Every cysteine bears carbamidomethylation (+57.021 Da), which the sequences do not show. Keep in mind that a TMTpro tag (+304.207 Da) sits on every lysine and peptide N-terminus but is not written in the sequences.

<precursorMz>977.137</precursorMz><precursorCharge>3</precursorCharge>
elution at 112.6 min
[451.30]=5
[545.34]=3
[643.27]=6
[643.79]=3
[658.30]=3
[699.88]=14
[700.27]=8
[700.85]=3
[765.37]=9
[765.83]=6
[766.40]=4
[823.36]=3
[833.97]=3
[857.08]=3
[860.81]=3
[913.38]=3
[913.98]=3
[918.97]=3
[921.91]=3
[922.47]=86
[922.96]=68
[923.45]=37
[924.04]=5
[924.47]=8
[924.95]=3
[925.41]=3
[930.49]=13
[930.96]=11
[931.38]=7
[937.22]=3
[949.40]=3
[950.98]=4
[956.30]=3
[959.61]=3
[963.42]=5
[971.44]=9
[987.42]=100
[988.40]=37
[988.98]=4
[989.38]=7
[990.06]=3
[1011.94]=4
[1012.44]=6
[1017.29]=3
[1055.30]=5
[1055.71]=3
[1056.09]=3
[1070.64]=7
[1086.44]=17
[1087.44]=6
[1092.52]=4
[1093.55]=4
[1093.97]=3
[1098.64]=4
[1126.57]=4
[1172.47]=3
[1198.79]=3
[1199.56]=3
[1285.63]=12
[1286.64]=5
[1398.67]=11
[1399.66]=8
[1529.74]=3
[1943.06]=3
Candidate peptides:
* TSDSQYDALIMSNLVPM[Oxidation]YEEFR - 0.90
Calculated mass: 2928.3846 Da | Matched intensity: 54% | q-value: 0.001 | Residues the ladder does not order: T1-Q5, Y6-A8, S12-N13, P16-M17, Y18-E19, E20-R22
Explained peaks: {"451.30": "y3", "987.42": "y7", "1086.44": "y8", "1199.56": "y9", "823.36": "b5", "1172.47": "b8", "1285.63": "b9", "1398.67": "b10", "699.88": "b10(2+)", "1529.74": "b11", "765.37": "b11(2+)", "922.47": "b14(2+)", "1943.06": "b15", "1093.97": "b17(2+)", "857.08": "b13-18(2+)", "971.44": "p-18(3+)", "988.40": "y7 iso1", "1087.44": "y8 iso1", "1286.64": "b9 iso1", "1399.66": "b10 iso1"}

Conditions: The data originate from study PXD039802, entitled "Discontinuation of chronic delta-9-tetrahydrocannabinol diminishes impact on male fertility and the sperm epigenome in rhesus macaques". The sample analysed here came from Macaca mulatta. Sample conditions: run type: fraction series; material: seminal fluid; mixed conditions: pre-THC, moderate THC, heavy THC and post-discontinuation samples plus pooled reference. Digestion enzyme: trypsin. Acquisition instrument: Orbitrap Fusion. Fragment tolerance: 0.5 m/z.